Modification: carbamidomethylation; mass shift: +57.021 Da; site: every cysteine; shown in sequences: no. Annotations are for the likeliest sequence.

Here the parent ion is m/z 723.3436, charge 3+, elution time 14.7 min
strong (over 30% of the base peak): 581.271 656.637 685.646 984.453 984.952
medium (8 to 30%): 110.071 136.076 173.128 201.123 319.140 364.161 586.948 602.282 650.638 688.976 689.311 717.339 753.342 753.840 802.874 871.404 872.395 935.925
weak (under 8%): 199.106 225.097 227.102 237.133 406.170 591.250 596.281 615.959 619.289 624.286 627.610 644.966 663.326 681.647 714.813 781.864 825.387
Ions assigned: {"immonium H": 110.071, "immonium Y": 136.076, "a2": 173.128, "internal-PE-CO": 199.106, "b2": 201.123, "internal-SH": 225.097, "internal-PE": 227.102, "internal-HV": 237.133, "y2": 319.140, "internal-PEH": 364.161, "y3": 406.170, "y5": 591.250, "y15+++": 624.286, "y16+++": 656.637, "y17+++": 685.646, "precursor-H2O+++": 717.339, "y12++": 753.342, "y12++ M+1": 753.840, "y13++": 802.874, "y14++": 871.404, "y15++": 935.925, "y16++": 984.453, "y16++ M+1": 984.952}
Top hit: LSPEHVEVYERTHGQSHY
ID confidence: fairly confident
Modifications: none
Molecular formula: C95H138N28O31
Theoretical neutral mass: 2167.0083 Da
Precursor error: +0.3 ppm
Intensity explained: 72%
Cleavages seen: 9 of 17
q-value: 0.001
Peptide ends: one end was not made by the enzyme
Residues whose order the peaks leave open: E7-H13, G14-Q15, H17-Y18

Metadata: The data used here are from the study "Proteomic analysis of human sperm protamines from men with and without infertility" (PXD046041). Species of origin: Homo sapiens. Recorded for this sample: material: sperm; extract: acid-extracted protamines, gel bands of protamine 1 and 2. Digestion enzyme: chymotrypsin. Analysis was carried out on Orbitrap Fusion Lumos.